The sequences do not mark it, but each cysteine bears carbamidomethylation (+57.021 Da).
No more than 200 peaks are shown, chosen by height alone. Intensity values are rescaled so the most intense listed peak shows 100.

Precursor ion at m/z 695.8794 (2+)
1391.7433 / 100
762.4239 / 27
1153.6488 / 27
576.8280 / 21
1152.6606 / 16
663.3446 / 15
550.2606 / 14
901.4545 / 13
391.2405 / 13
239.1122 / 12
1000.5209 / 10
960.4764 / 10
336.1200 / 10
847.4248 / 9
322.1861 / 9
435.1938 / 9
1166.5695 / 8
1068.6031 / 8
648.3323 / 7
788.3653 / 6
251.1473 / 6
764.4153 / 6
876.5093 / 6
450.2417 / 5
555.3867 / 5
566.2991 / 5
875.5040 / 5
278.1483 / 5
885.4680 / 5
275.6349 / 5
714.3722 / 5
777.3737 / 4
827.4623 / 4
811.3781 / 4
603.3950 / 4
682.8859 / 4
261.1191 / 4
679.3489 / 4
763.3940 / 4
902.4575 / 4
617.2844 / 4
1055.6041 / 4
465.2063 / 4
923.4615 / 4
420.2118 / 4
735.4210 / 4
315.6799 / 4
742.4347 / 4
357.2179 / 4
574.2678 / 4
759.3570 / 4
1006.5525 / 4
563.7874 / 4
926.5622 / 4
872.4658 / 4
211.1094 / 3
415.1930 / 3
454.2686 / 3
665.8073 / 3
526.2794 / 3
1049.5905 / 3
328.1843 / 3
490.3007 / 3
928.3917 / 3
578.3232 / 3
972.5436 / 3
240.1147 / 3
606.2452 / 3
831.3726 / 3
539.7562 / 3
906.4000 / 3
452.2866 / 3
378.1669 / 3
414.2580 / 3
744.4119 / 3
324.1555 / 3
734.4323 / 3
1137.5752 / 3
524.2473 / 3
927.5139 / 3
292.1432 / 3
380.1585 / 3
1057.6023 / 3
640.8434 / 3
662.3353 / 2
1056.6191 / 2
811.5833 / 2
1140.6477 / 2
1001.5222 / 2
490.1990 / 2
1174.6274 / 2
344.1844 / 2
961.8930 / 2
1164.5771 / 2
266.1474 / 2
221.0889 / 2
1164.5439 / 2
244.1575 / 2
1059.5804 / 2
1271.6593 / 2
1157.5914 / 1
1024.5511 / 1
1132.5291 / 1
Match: THPESHVLVLMK, 99%
Chemical formula: C62H103N17O17S
Theoretical neutral mass: 1389.7439 Da
Precursor error: +0.3 ppm
Cleavages seen: 7 of 11
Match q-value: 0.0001
Protein: Lactosylceramide 4-alpha-galactosyltransferase (A4GALT, Q9NPC4)
Order not fixed by the main ion series: T1-H2, S5-V7, M11-K12
Ion assignments: 278.1483 (y(2)); 391.2405 (y(3)); 490.3007 (y(4)); 603.3950 (y(5)); 926.5622 (y(8)); 1055.6041 (y(9)); 1152.6606 (y(10)); 576.8280 (y(10)++); 239.1122 (b(2)); 465.2063 (b(4)); 788.3653 (b(7)); 901.4545 (b(8)); 1000.5209 (b(9)); 240.1147 (b(2) isotope); 902.4575 (b(8) isotope); 1001.5222 (b(9) isotope)

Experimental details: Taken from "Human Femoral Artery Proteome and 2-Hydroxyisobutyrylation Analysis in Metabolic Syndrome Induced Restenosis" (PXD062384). Sample organism: Homo sapiens. The digestion used trypsin. The instrument in this experiment was timsTOF Pro. These are deconvoluted peaks, so an ion of higher charge, the precursor included, can appear at its 1+ m/z.